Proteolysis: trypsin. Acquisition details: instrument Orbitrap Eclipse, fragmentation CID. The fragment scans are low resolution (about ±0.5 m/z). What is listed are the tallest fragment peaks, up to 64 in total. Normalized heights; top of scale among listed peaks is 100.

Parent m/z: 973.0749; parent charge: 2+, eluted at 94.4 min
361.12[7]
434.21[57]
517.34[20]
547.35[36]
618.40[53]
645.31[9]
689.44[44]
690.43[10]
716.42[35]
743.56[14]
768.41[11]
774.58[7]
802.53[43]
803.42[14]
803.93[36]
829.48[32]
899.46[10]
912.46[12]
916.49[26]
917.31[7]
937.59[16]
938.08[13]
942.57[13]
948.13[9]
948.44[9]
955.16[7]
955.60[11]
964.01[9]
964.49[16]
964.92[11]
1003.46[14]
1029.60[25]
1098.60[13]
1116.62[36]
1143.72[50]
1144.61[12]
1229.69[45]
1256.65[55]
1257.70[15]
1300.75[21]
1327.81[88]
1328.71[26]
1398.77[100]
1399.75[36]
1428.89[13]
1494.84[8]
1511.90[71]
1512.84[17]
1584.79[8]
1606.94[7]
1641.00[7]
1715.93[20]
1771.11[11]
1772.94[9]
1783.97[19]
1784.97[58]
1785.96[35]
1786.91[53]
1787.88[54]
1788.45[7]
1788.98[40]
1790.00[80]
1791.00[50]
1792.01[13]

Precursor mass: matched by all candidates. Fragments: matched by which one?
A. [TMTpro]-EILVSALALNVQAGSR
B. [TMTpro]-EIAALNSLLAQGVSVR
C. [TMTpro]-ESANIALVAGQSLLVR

Choice B, [TMTpro]-EIAALNSLLAQGVSVR.

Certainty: confident
Marked peaks: 361.12 y3, 434.21 b1, 517.34 y5, 547.35 b2, 618.40 b3, 645.31 y6, 689.44 b4, 690.43 b4+i, 716.42 y7, 774.58 a5, 802.53 b5, 803.42 b5+i, 829.48 y8, 899.46 b6-NH3, 916.49 b6, 917.31 b6+i, 942.57 y9, 964.01 p-H2O²⁺, 964.92 p-NH3²⁺, 1003.46 b7, 1029.60 y10, 1098.60 b8-H2O, 1116.62 b8, 1143.72 y11, 1144.61 y11+i, 1229.69 b9, 1256.65 y12, 1257.70 y12+i, 1300.75 b10, 1327.81 y13, 1328.71 y13+i, 1398.77 y14, 1399.75 y14+i, 1428.89 b11, 1494.84 y15-NH3, 1511.90 y15, 1512.84 y15+i, 1584.79 b13, 1771.11 b15